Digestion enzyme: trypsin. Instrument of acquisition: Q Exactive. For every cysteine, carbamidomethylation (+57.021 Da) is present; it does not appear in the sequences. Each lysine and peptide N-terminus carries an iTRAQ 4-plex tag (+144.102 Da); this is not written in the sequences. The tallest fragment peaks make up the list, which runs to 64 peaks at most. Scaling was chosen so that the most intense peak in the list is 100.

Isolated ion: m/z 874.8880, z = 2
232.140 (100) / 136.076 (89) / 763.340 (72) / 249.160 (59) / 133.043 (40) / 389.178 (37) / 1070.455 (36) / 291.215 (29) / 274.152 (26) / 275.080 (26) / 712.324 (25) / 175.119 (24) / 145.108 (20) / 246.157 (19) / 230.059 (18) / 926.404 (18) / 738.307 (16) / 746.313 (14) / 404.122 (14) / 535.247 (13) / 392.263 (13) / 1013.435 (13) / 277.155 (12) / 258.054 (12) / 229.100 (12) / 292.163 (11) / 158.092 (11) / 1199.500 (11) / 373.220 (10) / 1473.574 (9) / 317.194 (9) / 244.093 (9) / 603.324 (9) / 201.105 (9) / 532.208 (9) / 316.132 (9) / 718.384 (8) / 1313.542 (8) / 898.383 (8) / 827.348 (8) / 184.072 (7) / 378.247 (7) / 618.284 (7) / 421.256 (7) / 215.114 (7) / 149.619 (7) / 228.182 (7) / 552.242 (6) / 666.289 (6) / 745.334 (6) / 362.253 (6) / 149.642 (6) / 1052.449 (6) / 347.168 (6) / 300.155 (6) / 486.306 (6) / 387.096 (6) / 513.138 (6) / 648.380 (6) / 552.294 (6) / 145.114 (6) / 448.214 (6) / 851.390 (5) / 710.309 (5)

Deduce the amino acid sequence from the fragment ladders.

The precursor at m/z 874.8880 with charge 2+ has a neutral mass of 1747.761 Da.

Start at 19.018 (water plus a proton) and follow the y series from the C-terminus:
y1 291.215: +272.197 = K(+144.10)
y2 392.263: +101.048 = T
y3 552.294: +160.031 = C(+57.02)
y4 712.324: +160.030 = C(+57.02)
y5 827.348: +115.024 = D
y6 898.383: +71.035 = A
From the final y ion to the full peptide (MH+): 850.39 = an open gap

Here is the b series, read from the N-terminus and starting from a proton (1.007):
b1 274.152: +273.145 = E with the terminal +144.10
b2 389.178: +115.026 = a gap consistent with D
b3 552.242: +163.064 = Y
b? 738.307: +186.065 = a gap that may be W, or A + D, or E + G (this step gives no order)
b? 851.390: +113.083 = L/I

Combined: E<gap 115.026>Y<gap 186.065>LADCCTK. These steps give only the mass of each gap. I and L are not distinguished.

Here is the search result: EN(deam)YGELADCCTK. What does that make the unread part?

N(deam) accounts for the 115.026 gap (calc. 115.027).
GE accounts for the 186.065 gap (calc. 186.064).
Calculated mass 1747.764 Da; observed 1747.761 Da.

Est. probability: 99%
Interpreted peaks: 291.215 (y1+) | 392.263 (y2+) | 552.294 (y3+) | 712.324 (y4+) | 827.348 (y5+) | 898.383 (y6+) | 274.152 (b1+) | 389.178 (b2+) | 552.242 (b3+) | 738.307 (b5+) | 851.390 (b6+) | 246.157 (a1+) | 710.309 (a5+) | 300.155 (internal-GEL) | 133.043 (imm C(cam)) | 136.076 (imm Y) | 145.108 (cleaved tag)